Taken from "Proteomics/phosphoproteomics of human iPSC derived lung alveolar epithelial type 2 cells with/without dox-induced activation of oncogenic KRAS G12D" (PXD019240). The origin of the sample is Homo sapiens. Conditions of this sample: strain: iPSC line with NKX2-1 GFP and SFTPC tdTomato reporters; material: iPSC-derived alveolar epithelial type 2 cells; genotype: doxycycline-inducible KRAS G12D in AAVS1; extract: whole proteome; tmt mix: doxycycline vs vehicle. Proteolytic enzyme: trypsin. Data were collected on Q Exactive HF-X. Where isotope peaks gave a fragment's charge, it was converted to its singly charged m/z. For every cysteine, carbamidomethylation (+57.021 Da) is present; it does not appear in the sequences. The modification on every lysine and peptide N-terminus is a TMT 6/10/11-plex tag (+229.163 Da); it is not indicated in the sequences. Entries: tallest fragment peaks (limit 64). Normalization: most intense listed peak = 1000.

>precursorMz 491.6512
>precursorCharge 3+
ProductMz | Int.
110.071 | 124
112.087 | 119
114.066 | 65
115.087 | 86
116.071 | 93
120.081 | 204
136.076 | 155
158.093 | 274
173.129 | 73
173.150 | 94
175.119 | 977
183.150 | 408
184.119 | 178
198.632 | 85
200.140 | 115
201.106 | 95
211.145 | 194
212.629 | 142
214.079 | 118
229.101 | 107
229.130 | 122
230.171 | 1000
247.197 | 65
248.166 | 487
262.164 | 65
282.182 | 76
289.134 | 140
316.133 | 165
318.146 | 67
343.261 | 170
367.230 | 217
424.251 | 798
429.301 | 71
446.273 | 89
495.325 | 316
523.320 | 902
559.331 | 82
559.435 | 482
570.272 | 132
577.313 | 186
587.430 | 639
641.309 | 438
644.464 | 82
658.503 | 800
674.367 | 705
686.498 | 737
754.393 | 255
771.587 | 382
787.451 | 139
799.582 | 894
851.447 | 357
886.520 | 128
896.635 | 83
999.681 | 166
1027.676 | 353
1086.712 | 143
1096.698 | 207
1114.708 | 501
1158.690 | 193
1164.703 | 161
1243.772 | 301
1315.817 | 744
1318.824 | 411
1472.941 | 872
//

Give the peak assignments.
imm(R-NH3) 112.09 | y1-NH3 158.09 | y1 175.12 | internal-LP-CO 183.15 | internal-PM-CO 201.11 | internal-LP 211.15 | internal-PM 229.10 | y2-NH3 229.13 | tag ion 230.17 | internal-PMS 316.13 | y4 446.27 | a1 559.44 | y5 577.31 | b1 587.43 | a2 658.50 | y6 674.37 | b2 686.50 | a3 771.59 | y7 787.45 | b3 799.58 | y8 886.52 | b4 896.64 | a5 999.68 | b5 1027.68 | a6 1086.71 | b6-H2O 1096.70 | b6 1114.71 | prec 1472.94

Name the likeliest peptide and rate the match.
KVLPMSIAR, 99%

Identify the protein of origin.
Tyrosine-protein phosphatase non-receptor type 12 (PTPN12, Q05209), residues 644 to 652.

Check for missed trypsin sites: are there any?
The enzyme failed to cut after K1, giving a count of 1.

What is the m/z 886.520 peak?
For m/z 886.520, the assignment is y8: the last 8 residues (VLPMSIAR), charge 1+.

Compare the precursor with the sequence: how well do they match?
A theoretical m/z of 491.6511 puts the error at +0.2 ppm.